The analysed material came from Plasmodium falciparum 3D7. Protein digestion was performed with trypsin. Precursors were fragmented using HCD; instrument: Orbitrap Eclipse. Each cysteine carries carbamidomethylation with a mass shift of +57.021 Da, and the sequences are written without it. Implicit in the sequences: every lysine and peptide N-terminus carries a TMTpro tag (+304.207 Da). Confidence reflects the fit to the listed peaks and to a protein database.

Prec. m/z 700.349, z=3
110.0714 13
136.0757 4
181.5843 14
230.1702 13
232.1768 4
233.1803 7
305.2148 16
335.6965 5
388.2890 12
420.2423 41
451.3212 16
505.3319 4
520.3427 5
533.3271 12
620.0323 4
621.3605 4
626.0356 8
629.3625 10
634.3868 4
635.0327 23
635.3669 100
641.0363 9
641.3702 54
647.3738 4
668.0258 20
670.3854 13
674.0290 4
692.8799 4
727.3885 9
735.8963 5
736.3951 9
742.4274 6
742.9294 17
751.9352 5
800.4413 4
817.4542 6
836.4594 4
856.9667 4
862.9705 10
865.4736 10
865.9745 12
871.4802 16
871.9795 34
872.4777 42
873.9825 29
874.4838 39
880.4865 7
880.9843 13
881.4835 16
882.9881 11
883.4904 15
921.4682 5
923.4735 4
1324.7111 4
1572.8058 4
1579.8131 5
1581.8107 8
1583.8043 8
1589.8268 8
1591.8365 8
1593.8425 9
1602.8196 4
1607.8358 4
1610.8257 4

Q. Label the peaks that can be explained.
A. 451.3212 y1, 420.2423 b1, 533.3271 b2, 670.3854 b3, 335.6965 b3^2, 817.4542 b4, 520.3427 y2-98, 634.3868 y3-98, 505.3319 a2, 110.0714 H immonium, 305.2148 intact tag

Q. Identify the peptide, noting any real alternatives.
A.
1) DIHFLS(+79.97)RNNS(+79.97)K, probability 99%

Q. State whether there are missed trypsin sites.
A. Yes, 1; the enzyme did not cut after R7.